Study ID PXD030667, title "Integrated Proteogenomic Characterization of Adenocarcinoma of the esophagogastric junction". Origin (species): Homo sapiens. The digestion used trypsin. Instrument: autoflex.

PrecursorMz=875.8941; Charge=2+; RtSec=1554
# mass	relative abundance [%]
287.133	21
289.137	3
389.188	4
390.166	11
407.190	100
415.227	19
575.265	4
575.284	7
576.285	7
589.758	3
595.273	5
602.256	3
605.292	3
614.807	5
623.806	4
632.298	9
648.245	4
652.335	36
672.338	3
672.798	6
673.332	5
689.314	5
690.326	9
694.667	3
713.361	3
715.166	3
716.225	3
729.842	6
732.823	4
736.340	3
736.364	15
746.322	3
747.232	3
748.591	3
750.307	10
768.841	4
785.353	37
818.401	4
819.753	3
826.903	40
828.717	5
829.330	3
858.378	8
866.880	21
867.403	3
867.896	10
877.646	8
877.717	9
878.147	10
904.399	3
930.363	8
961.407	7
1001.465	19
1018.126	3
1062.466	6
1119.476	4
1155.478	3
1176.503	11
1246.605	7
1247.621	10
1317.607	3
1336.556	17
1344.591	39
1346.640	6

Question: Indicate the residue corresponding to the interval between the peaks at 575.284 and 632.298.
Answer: Difference 57.014, in line with glycine (G) (residue mass 57.021).

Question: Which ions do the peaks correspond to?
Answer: b3 (287.133); y3-NH3 (390.166); y3 (407.190); b4 (415.227); y5 (575.284); b15-H3PO4++ (623.806); y6 (632.298); b7-H3PO4 (652.335); b16-H3PO4++ (672.338); b15++ (672.798); y7 (689.314); y15++ (732.823); b17-H3PO4++ (736.364); b7 (750.307); b17++ (785.353); precursor-H3PO4++ (826.903); precursor-H2O++ (866.880); b9 (904.399); b10 (961.407); y11 (1001.465); b11 (1062.466); b12 (1119.476); b13 (1176.503); b15-H3PO4 (1246.605); y14 (1336.556); b15 (1344.591)

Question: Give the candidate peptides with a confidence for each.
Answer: SQAKPGT[Phospho]PGGTGGPAPQY
Confidence: firm

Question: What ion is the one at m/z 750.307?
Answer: m/z 750.307 is identified as b7, representing the first 7 residues (SQAKPGT), charge 1+.

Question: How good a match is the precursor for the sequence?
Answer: Using the theoretical m/z of 875.8934, one obtains an error of +0.8 ppm.